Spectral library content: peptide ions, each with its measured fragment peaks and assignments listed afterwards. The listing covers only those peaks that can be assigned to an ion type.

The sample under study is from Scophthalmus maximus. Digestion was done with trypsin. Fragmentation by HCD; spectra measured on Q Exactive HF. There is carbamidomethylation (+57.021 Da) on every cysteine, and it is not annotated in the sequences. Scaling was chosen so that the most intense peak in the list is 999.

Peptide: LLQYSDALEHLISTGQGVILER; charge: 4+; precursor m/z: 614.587
110.071 : 35 (immonium H)
129.102 : 138 (int GV-CO)
136.076 : 91 (immonium Y)
157.097 : 27 (int GV)
175.119 : 126 (y1)
186.087 : 63 (int GQ)
189.087 : 35 (int ST)
199.181 : 382 (a2)
227.175 : 232 (b2)
242.151 : 56 (int LQ)
265.669 : 98 (y4^2+)
287.136 : 47 (y2-NH3)
304.162 : 134 (y2)
315.203 : 33 (y5^2+)
355.234 : 177 (b3)
398.739 : 52 (y7-H2O^2+)
400.223 : 27 (y3-NH3)
417.246 : 450 (y3)
518.301 : 36 (b4)
530.330 : 999 (y4)
585.796 : 80 (b10^2+)
629.405 : 112 (y5)
642.335 : 74 (b11^2+)
686.420 : 505 (y6)
698.881 : 28 (b12^2+)
733.387 : 46 (b13-H2O^2+)
791.402 : 29 (b7)
812.428 : 37 (b15-H2O^2+)
814.482 : 57 (y7)
871.507 : 27 (y8)
913.969 : 37 (b17^2+)
914.469 : 60 (b17^2+ iso1)
969.525 : 36 (y18^2+)
1042.526 : 75 (y19-NH3^2+)
1059.590 : 54 (y10)
1153.547 : 50 (b10-NH3)
1170.579 : 53 (b10)
1283.672 : 45 (b11)
1396.756 : 79 (b12)
1397.757 : 80 (b12 iso1)
ID confidence: confident, 99%

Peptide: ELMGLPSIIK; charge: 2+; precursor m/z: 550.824
129.102 : 250 (y1-H2O)
130.086 : 165 (y1-NH3)
147.113 : 319 (y1)
201.124 : 106 (int SI)
215.138 : 924 (a2)
243.135 : 380 (b2)
260.198 : 186 (y2)
298.177 : 173 (int LPS)
356.163 : 446 (b3-H2O)
411.263 : 125 (int LPSI)
413.187 : 272 (b4-H2O)
557.364 : 999 (y5)
670.445 : 125 (y6)
727.472 : 894 (y7)
841.442 : 346 (b8)
858.510 : 703 (y8)
ID confidence: confident, 99%

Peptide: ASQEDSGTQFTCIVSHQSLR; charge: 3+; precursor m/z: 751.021
120.081 : 208 (immonium F)
131.082 : 267 (a2)
141.066 : 160 (b2-H2O)
159.076 : 358 (b2)
175.119 : 328 (y1)
198.088 : 160 (int SQ-H2O)
216.098 : 281 (int SQ)
230.113 : 148 (int TQ)
258.109 : 224 (int QE)
269.125 : 276 (b3-H2O)
287.136 : 140 (b3)
375.235 : 146 (y3)
416.178 : 122 (b4)
503.294 : 183 (y4)
600.812 : 181 (y10^2+)
640.353 : 218 (y5)
674.347 : 283 (y11^2+)
727.384 : 693 (y6)
729.862 : 192 (y12-NH3^2+)
738.379 : 280 (y12^2+)
788.900 : 199 (y13^2+)
808.406 : 113 (y14-H2O^2+)
817.409 : 785 (y14^2+)
826.454 : 524 (y7)
851.916 : 114 (y15-H2O^2+)
860.927 : 625 (y15^2+)
909.435 : 148 (y16-H2O^2+)
909.925 : 159 (y16-NH3^2+)
918.441 : 963 (y16^2+)
939.541 : 213 (y8)
973.953 : 382 (y17-H2O^2+)
982.960 : 999 (y17^2+)
1038.483 : 336 (y18-NH3^2+)
1099.568 : 361 (y9)
1200.616 : 349 (y10)
1347.691 : 250 (y11)
ID confidence: confident, 99%